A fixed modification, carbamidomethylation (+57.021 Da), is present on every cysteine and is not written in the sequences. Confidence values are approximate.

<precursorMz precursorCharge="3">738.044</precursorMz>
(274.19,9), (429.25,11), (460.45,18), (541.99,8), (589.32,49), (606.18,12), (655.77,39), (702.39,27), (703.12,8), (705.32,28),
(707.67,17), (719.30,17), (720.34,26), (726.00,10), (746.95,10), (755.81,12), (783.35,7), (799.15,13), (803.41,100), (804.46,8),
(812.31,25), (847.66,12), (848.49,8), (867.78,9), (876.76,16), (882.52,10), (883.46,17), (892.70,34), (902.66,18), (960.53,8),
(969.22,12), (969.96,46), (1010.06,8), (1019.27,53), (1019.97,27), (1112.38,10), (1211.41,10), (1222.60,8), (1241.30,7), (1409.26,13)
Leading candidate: EIGEPCIPSEVVVTIEDAVR
Probability correct: 99%
Next best: none in contention
Elemental formula: C95H158N24O34S
Intensity explained: 74%
From protein: Carbamoyl phosphate synthase large chain (carB, A0A5D0WUA9)
Residues: 138-157
Residues the ladder does not order: E1-E4, P5-I7, P8-E10, D17-A18
Identified fragments: 803.41 y7, 1019.27 b19^2, 589.32 y5, 969.96 b18^2, 655.77 b12^2, 892.70 y16^2, 705.32 b13^2, 702.39 y6, 812.31 b15^2, 460.45 y4, 902.66 y8, 707.67 y13^2, 883.46 y16-H2O^2, 876.76 b16^2, 799.15 b7, 755.81 b14^2, 429.25 b4, 1211.41 b11, 1112.38 b10, 746.95 b14-H2O^2, 274.19 y2, 541.99 y10-H2O^2, 804.46 y7 iso1

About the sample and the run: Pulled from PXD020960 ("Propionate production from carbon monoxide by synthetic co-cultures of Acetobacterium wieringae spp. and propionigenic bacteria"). Organisms in this study: Acetobacterium wieringae and Anaerotignum neopropionicum DSM 3847. Sample conditions: strain: Acetobacterium wieringae strain JM + Anaerotignum neopropionicum DSM 3847; material: cell pellet; treatment: carbon monoxide with 20 mM acetate; medium: basal medium with 1 mM formate, 0.1 g/L yeast extract, 20 mM acetate, CO/N2/CO2 (50:30:20) headspace; time: day 15; extract: SDS lysate, in-gel trypsin digest; fraction: gel slice 1. The protease here was trypsin. The measurements used LTQ Orbitrap as the mass spectrometer and CID for fragmentation. Fragment tolerance: 0.5 m/z.